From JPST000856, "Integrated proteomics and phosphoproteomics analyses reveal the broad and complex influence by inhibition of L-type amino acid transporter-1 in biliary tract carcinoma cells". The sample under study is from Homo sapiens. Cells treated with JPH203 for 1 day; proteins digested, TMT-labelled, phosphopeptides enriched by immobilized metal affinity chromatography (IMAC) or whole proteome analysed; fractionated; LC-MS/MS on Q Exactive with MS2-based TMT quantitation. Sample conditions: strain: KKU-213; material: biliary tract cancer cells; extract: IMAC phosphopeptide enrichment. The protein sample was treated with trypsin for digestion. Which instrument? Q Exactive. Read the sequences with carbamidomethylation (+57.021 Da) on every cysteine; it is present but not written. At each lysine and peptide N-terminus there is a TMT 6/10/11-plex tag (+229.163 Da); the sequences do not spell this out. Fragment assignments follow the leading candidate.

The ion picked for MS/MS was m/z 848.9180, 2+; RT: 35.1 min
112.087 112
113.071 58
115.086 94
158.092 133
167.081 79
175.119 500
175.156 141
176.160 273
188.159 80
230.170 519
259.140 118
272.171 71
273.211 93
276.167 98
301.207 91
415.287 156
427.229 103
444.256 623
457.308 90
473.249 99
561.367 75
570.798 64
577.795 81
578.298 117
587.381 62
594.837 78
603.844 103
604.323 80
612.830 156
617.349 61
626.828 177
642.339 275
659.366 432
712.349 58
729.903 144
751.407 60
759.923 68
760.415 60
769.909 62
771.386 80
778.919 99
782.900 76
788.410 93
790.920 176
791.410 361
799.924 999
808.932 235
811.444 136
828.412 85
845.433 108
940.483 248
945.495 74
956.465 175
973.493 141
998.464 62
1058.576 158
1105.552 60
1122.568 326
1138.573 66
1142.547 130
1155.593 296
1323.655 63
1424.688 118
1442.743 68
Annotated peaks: 175.119 y1 +R, 276.167 y2 +T, 444.256 y4 +PA, 301.207 b1 +A, 457.308 b2 +R, 659.366 b4 +SD, 788.410 b5 +E, 845.433 b6 +G, 973.493 b7 +Q, 158.092 y1-NH3, 259.140 y2-NH3, 427.229 y4-NH3, 811.444 y8-H3PO4, 940.483 y9-H3PO4, 1142.547 y11-H3PO4, 642.339 b4-NH3, 771.386 b5-NH3, 828.412 b6-NH3, 956.465 b7-NH3, 1155.593 b9-H3PO4, 578.298 b9-H3PO4 2+, 626.828 b10-H3PO4 2+, 273.211 a1, 760.415 a5, 945.495 a7, 799.924 precursor-H3PO4 2+, 112.087 imm(R-NH3), 230.170 whole tag
Putative peptide: ARSDEGQLS(ph)PATR (confidence 0.99)
Mods: phosphorylation on S9 | Chemical formula: C63[13C]4H115N21[15N]O27P | Monoisotopic mass: 1695.8144 Da | Bonds covered: 9 of 12 | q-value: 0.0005 | Organism: Homo sapiens | Measured neutral mass: 1695.821 Da